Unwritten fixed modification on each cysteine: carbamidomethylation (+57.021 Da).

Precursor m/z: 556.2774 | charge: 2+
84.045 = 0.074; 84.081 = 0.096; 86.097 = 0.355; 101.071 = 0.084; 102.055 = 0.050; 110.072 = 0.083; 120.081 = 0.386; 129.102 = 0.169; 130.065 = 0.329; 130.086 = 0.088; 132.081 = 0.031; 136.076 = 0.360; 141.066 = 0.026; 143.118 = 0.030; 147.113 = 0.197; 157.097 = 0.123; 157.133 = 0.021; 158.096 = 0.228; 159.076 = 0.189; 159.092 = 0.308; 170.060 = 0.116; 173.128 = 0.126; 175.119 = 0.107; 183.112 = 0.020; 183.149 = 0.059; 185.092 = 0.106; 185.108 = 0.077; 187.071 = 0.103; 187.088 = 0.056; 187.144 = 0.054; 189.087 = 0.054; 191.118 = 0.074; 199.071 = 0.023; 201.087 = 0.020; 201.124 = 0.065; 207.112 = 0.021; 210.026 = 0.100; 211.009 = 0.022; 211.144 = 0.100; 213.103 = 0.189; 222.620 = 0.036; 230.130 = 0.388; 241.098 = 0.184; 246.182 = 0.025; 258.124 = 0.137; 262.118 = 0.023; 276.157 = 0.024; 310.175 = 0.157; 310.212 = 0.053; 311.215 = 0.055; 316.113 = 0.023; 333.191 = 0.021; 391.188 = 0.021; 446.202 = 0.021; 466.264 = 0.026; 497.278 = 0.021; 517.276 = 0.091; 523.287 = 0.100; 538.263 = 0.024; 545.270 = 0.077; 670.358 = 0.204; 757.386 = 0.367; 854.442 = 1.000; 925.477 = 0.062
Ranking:
- WAPSFGGVYK | fairly high, 90%
Modified residues: none; Chemical formula: C55H74N12O13; Bonds covered: 8 of 9; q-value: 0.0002; Order not shown by the fragments: G7-V8
Marked peaks: imm K-NH3 = 84.08 | imm F = 120.08 | y1-H2O = 129.10 | y1-NH3 = 130.09 | imm Y = 136.08 | y1 = 147.11 | internal GV = 157.10 | imm W = 159.09 | internal PS = 185.09 | a2 = 230.13 | b2 = 258.12 | internal FGG = 262.12 | y2 = 310.18 | internal PSFGG = 446.20 | y4 = 466.26 | y5 = 523.29 | internal PSFGGV = 545.27 | y6 = 670.36 | y7 = 757.39 | y8 = 854.44 | y9 = 925.48

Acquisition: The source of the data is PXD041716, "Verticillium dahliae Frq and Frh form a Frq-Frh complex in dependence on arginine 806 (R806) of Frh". The sample under study is from Verticillium dahliae JR2. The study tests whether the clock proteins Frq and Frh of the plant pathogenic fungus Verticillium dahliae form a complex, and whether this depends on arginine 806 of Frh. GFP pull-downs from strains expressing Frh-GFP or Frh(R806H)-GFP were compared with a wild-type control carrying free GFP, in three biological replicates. Sample conditions: strain: JR2; material: mycelium; medium: simulated xylem medium; time: 2 days; extract: GFP pull-down eluate. Proteolytic enzyme: trypsin. Acquisition was done on Q Exactive HF. Where isotope peaks gave a fragment's charge, it was converted to its singly charged m/z.